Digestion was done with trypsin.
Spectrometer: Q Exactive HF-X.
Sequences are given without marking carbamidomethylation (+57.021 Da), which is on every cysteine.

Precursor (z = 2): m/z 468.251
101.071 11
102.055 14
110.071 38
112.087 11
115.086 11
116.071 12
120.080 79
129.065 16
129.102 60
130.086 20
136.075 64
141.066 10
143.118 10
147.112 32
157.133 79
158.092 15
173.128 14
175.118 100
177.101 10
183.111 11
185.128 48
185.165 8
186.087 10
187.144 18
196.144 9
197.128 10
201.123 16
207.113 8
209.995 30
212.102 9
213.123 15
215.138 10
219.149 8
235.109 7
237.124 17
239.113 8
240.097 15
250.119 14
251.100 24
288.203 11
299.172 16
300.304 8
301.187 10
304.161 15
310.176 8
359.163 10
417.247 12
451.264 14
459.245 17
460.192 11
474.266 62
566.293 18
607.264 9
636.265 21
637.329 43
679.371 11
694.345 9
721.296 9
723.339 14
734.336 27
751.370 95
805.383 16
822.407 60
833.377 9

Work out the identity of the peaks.
E immonium = 102.055; R-NH3 immonium = 112.087; Y immonium = 136.075; a2 = 157.133; y1-NH3 = 158.092; y1 = 175.118; b2 = 185.128; AN internal = 186.087; b3 = 299.172; y2 = 304.161; y3 = 417.247; p-H2O++ = 459.245; y4 = 474.266; y5 = 637.329; y6 = 751.370; y7-NH3 = 805.383; y7 = 822.407

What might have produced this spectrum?
LANYGLER (confidence 0.99)